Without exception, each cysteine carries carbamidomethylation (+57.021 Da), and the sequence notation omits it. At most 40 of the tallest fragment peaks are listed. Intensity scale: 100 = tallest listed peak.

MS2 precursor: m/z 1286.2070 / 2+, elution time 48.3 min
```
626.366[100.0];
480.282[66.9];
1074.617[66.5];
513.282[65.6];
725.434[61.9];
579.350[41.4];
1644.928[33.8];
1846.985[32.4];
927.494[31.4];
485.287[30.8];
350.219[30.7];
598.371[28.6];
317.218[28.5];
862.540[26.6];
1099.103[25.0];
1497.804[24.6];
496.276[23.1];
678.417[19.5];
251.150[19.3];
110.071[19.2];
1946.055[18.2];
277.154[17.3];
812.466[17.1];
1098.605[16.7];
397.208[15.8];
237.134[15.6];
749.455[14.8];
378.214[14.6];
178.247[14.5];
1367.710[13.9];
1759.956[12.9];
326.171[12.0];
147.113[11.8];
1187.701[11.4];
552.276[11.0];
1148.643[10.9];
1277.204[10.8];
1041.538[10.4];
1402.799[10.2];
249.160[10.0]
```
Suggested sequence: YIVHLVSN(deam)NKNTLPDLAVVYGLK (0.98)
PTMs: deamidation on N8 | Molecular formula: C119H191N29O34 | Share of listed intensity explained: 94% | Species: Prevotella intermedia | Measured neutral mass: 2570.399 Da
Labelled peaks: y1 = 147.113, y3 = 317.218, y4 = 480.282, y5 = 579.350, y6 = 678.417, y7 = 749.455, y8 = 862.540, y10 = 1074.617, y11 = 1187.701, y13 = 1402.799, y15 = 1644.928, y16 = 1759.956, y17 = 1846.985, y18 = 1946.055, y20^2+ = 1098.605, b2 = 277.154, b4 = 513.282, b5 = 626.366, b6 = 725.434, b7 = 812.466, b8 = 927.494, b9 = 1041.538, b13 = 1497.804, a2 = 249.160, a4 = 485.287, a5 = 598.371, parent-18^2+ = 1277.204, VH internal = 237.134, HL internal = 251.150, LPD internal = 326.171, IVH internal = 350.219, PDLA internal = 397.208, PDLAV internal = 496.276, immonium H = 110.071, y20^2+ isotope = 1099.103

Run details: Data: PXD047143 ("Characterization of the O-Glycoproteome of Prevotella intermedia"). The sample was prepared from Prevotella intermedia ATCC 25611 = DSM 20706. Conditions of this sample: strain: ATCC 25611. Proteins were subjected to digestion with trypsin. The spectra were recorded on Orbitrap Fusion Lumos.